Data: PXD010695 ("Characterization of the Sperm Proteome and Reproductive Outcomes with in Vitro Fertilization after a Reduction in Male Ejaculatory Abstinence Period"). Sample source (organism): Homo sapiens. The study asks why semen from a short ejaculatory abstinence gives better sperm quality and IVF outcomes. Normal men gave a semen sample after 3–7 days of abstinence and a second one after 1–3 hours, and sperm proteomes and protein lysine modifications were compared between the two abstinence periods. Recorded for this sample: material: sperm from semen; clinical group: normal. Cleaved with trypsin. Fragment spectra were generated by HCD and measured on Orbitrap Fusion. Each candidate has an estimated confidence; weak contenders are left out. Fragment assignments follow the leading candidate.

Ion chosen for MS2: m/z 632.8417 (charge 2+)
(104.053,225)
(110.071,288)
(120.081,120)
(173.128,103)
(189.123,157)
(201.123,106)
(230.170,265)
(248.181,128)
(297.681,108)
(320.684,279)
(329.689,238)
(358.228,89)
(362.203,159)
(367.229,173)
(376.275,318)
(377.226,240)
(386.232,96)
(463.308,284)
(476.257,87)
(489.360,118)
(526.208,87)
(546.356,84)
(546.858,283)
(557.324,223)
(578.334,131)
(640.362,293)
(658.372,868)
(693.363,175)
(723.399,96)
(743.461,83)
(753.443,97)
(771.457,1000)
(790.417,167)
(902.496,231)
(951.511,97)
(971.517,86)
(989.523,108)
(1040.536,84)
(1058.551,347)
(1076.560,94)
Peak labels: y2 at 189.123 | b1 at 358.228 | b3 at 557.324 | b4 at 658.372 | b5 at 771.457 | b6 at 902.496 | b7 at 989.523 | b8 at 1076.560 | b4-H2O at 640.362 | b5-H2O at 753.443 | b7-H2O at 971.517 | b8-H2O at 1058.551 | a5 at 743.461 | internal SL-CO at 173.128 | internal SL at 201.123 | M immonium at 104.053 | tag ion at 230.170
Best hit: (+229.16)-QAQTLMSSLG (prob. 99%)
Calculated mass: 1263.6696 Da; Error: -0.6 ppm; Intensity explained: 53%; Cleavages seen: 7 of 9; Taxon: Homo sapiens; Measured neutral mass: 1263.669 Da; Residues whose order the peaks leave open: A2-Q3, L9-G10